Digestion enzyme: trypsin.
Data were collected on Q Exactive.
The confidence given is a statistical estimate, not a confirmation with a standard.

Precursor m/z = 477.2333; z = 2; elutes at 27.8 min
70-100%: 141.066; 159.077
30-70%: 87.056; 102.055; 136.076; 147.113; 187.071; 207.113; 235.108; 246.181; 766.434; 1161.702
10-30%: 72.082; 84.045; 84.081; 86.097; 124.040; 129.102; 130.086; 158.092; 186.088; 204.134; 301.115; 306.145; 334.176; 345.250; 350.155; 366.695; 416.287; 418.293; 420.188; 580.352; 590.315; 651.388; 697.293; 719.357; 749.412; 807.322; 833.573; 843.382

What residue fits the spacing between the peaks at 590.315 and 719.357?
The residue mass of glutamate (E) is 129.043, which matches the gap of 129.042.

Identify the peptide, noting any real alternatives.
AYEISADGK [very strong, 99%]

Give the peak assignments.
y1 = 147.113, y2 = 204.134, y6 = 590.315, y7 = 719.357, b2 = 235.108, y1-H2O = 129.102, y1-NH3 = 130.086, a2 = 207.113, imm. E-H2O = 84.045, imm. K-NH3 = 84.081, imm. L/I = 86.097, imm. E = 102.055, imm. Y = 136.076

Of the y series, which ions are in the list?
y1, y2, y6 and y7.

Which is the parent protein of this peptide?
Elongation factor G (fusA, A0A0B7GUM4, Treponema phagedenis), residues 181 to 189.

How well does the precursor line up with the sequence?
The calculated m/z equals 477.2324; accordingly, the error equals +2.0 ppm.

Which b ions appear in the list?
b2.